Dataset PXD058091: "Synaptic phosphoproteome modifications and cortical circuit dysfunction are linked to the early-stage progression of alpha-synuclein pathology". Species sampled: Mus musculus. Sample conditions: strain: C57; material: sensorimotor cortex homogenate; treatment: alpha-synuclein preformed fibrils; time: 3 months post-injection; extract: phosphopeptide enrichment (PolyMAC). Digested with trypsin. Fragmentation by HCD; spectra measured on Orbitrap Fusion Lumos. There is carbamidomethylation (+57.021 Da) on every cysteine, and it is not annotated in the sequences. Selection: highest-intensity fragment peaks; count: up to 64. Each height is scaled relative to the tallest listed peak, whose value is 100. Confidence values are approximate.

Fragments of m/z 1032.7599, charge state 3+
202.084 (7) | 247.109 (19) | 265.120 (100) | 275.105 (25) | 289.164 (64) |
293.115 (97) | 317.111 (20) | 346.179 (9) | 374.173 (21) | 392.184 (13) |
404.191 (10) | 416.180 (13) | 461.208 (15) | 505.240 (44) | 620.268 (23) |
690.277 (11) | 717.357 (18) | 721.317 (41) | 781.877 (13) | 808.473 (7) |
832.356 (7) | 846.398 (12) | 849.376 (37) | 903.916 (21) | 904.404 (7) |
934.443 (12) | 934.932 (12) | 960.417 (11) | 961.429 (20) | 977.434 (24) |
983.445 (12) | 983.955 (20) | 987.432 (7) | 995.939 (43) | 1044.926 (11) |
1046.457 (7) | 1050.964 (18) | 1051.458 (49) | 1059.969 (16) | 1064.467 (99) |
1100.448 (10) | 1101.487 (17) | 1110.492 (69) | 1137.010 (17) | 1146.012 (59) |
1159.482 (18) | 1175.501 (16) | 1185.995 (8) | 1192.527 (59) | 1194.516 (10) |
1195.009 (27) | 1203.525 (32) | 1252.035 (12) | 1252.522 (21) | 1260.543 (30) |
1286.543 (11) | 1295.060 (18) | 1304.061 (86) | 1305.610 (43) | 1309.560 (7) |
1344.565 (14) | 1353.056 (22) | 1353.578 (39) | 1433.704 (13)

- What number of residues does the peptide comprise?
  It has 27 residues.

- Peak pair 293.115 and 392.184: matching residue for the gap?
  The spacing of 99.069 matches valine (V), whose residue mass is 99.068.

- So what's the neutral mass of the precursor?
  Neutral mass = 3 × (m/z − 1.00728) = 3095.258 Da.

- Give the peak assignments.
  289.164 -> y3 +GGR; 404.191 -> y4 +D; 505.240 -> y5 +T; 620.268 -> y6 +D; 721.317 -> y7 +T; 849.376 -> y8 +Q; 977.434 -> y9 +Q; 1064.467 -> y10 +S; 1192.527 -> y11 +Q; 1305.610 -> y12 +L; 1433.704 -> y13 +K; 717.357 -> y13 2+; 781.877 -> y14 2+ +E; 846.398 -> y15 2+ +E; 903.916 -> y16 2+ +D; 961.429 -> y17 2+ +D; 1044.926 -> y18 2+ +S(ph); 1159.482 -> y20 2+ +TQ; 1195.009 -> y21 2+ +A; 1252.522 -> y22 2+ +D; 1353.056 -> y24 2+ +SN; 293.115 -> b2 +EY; 392.184 -> b3 +V; 832.356 -> y8-NH3; 1046.457 -> y10-H2O; 1175.501 -> y11-NH3; 995.939 -> y18-H3PO4 2+; 1059.969 -> y19-H3PO4 2+; 1100.448 -> y19-NH3 2+; 1110.492 -> y20-H3PO4 2+; 1146.012 -> y21-H3PO4 2+; 1185.995 -> y21-H2O 2+; 1203.525 -> y22-H3PO4 2+; 1260.543 -> y23-H3PO4 2+; 1304.061 -> y24-H3PO4 2+; 275.105 -> b2-H2O; 374.173 -> b3-H2O; 461.208 -> b4-H2O; 690.277 -> b6-H2O; 265.120 -> a2; 202.084 -> internal-SN; 317.111 -> internal-SND; 416.180 -> internal-VSND

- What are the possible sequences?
  - EYVSNDATQS(ph)DDEEKLQSQQTDTDGGR 99%

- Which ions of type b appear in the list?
  b2 and b3.

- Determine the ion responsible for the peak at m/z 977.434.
  m/z 977.434 is y9: the last 9 residues (QQTDTDGGR), charge 1+.

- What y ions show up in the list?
  y3, y4, y5, y6, y7, y8, y9, y10, y11, y12, y13, y14, y15, y16, y17, y18, y20, y21, y22 and y24.